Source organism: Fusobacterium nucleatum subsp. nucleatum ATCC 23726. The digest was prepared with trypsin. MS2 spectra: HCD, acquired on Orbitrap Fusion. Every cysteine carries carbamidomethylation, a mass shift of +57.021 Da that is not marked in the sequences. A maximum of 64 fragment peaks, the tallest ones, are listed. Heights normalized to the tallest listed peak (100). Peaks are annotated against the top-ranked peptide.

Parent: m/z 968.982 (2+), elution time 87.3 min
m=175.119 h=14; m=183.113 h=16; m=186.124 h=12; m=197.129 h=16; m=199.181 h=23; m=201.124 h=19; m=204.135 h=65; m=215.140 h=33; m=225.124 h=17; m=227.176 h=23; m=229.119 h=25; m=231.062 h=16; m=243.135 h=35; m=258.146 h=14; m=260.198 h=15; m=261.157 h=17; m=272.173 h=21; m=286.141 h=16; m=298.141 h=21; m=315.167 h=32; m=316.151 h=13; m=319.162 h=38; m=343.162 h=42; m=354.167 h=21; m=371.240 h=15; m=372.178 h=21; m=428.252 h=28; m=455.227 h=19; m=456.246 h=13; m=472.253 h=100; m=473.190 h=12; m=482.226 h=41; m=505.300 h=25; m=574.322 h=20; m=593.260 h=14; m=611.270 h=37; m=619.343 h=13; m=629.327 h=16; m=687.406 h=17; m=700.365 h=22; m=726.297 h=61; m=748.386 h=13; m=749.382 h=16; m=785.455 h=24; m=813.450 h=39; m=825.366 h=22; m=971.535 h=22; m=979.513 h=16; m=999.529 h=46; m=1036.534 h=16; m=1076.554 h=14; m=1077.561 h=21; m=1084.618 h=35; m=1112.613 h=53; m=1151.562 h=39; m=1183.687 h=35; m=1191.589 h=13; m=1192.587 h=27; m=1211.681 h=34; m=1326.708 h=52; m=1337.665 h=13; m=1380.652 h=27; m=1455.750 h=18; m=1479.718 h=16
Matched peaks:
186.124 → y(2)-18
197.129 → b(2)-18
204.135 → y(2)
215.140 → b(2)
319.162 → y(3)
371.240 → b(3)
482.226 → y(4)
593.260 → y(5)-18
611.270 → y(5)
629.327 → b(5)
700.365 → b(6)
726.297 → y(6)
785.455 → a(7)
813.450 → b(7)
825.366 → y(7)
971.535 → a(8)
999.529 → b(8)
1084.618 → a(9)
1112.613 → b(9)
1183.687 → a(10)
1211.681 → b(10)
1326.708 → b(11)
1455.750 → b(12)
Call: LTREEAIWLVN(+0.98)EYDGK
ID confidence: confident, 99%
Not ruled out: -
Elemental formula: C87H133N21O29
Theoretical neutral mass: 1935.9578 Da
Measured neutral mass: 1935.949 Da
Order not fixed by the main ion series: L1-T2, G15-K16